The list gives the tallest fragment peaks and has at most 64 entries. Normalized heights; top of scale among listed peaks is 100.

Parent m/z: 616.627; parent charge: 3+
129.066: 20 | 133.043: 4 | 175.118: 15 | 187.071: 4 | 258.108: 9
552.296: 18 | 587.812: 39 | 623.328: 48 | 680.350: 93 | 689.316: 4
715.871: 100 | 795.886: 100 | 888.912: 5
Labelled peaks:
ion	m/z
b2	129.066
immonium C(cam)	133.043
y1	175.118
internal-GE	187.071
b3	258.108
y9^2+	552.296
y10^2+	587.812
y11^2+	623.328
y12^2+	680.350
y13^2+	715.871
y14^2+	795.886
y16^2+	888.912
Peptide: AGEC[+57.0215]ANAASELQSEVRR (almost certain)
Formula: C72H122N26O29S
Calculated mass: 1846.8592 Da
Share of listed intensity explained: 99%
Cleavages seen: 9 of 16
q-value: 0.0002
Protein match: DUF2383 domain-containing protein (PP_0797, Q88PQ1)
Protein positions: 67-83
Precursor neutral mass: 1846.859 Da
Order not shown by the fragments: S9-R16

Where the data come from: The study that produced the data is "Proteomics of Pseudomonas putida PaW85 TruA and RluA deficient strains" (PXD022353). Organism of origin: Pseudomonas putida KT2440. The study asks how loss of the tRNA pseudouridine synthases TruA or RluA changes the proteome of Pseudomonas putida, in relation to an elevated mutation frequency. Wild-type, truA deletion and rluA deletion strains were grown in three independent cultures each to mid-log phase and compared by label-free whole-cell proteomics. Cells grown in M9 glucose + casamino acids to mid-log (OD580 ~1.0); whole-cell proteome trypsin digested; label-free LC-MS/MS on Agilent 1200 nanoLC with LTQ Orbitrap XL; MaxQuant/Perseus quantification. The sample: strain: PaW85 (KT2440 isogenic); material: whole cells; genotype: wild type; medium: M9 glucose + casamino acids; time: mid-log phase. The protease used was trypsin. The instrument used was LTQ Orbitrap XL.